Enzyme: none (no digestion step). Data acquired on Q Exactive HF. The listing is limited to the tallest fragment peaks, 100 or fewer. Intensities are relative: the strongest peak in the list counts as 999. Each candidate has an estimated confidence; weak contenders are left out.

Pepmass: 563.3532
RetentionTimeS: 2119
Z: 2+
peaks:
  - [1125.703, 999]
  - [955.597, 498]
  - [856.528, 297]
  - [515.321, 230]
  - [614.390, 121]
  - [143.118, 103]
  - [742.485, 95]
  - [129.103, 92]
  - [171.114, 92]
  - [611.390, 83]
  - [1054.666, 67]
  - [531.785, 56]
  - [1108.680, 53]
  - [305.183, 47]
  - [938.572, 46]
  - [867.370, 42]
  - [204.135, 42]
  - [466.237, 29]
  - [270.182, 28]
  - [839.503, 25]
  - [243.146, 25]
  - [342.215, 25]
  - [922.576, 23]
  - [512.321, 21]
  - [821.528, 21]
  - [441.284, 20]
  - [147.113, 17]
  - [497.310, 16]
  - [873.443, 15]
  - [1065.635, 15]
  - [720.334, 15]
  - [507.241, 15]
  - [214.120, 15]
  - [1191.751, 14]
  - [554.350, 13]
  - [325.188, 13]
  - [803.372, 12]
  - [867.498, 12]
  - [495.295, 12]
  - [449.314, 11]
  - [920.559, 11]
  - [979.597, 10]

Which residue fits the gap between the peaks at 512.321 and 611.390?
A difference of 99.069 is observed; it matches valine (V), residue mass 99.068.

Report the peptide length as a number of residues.
A total of 11 residues.

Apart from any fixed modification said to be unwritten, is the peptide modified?
None.

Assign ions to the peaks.
147.113 [y1 +K], 204.135 [y2 +G], 305.183 [y3 +T], 515.321 [y5 +PL], 614.390 [y6 +V], 742.485 [y7 +K], 856.528 [y8 +N], 955.597 [y9 +V], 1054.666 [y10 +V], 171.114 [b2 +AV], 270.182 [b3 +V], 512.321 [b5 +NK], 611.390 [b6 +V], 821.528 [b8 +PL], 922.576 [b9 +T], 979.597 [b10 +G], 129.103 [y1-H2O], 497.310 [y5-H2O], 839.503 [y8-NH3], 938.572 [y9-NH3], 495.295 [b5-NH3], 143.118 [a2], 554.350 [precursor-H2O++], 1125.703 [precursor], 214.120 [int VN], 243.146 [int NK], 342.215 [int VNK], 441.284 [int VVNK]

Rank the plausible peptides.
AVVNKVPLTGK (0.99)

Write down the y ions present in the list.
y1, y2, y3, y5, y6, y7, y8, y9 and y10.

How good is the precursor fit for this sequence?
The calculated m/z comes out at 563.3531, for an error of +0.1 ppm.